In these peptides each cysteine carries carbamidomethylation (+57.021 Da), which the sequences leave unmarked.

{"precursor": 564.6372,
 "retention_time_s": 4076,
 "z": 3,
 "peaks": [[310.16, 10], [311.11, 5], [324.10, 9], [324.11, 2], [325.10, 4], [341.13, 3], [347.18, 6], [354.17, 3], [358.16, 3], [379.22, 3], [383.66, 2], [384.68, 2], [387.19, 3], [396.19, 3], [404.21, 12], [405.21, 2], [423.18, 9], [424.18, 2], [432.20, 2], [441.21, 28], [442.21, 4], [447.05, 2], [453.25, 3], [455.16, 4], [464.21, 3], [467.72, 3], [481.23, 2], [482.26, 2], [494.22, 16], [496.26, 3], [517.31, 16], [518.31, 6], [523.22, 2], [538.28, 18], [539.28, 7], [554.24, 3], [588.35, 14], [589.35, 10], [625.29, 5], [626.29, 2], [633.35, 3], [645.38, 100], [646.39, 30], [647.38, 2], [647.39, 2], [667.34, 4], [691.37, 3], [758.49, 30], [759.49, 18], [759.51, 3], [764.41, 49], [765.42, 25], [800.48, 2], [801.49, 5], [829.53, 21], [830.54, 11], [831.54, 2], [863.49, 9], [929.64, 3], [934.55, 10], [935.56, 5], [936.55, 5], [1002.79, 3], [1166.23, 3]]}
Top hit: CDQLIKAKFQLEAK [90%]
Share of listed intensity explained: 53%; Cleavages seen: 6 of 13; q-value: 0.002; Species: Homo sapiens; Neutral mass: 1690.890 Da; Residues the ladder does not order: C1-Q3, I5-K6, K8-F9, Q10-L11, E12-K14
Fragment assignments: 347.18 (y3); 404.21 (b3); 405.21 (b3 isotope); 517.31 (b4); 518.31 (b4 isotope); 588.35 (y5); 645.38 (y11++); 758.49 (b6); 759.49 (b6 isotope); 764.41 (b13-H2O++); 829.53 (b7); 830.54 (b7 isotope); 863.49 (y7); 934.55 (y8); 935.56 (y8 isotope)

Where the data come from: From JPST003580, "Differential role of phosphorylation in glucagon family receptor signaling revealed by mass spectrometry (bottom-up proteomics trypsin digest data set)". The sample derives from Homo sapiens. Recorded for this sample: strain: FreeStyle 293-F; material: cells; treatment: vehicle (DMSO); time: 10 min. The peptides result from digestion with trypsin. Fragment masses are of low resolution, good to about 0.5 m/z.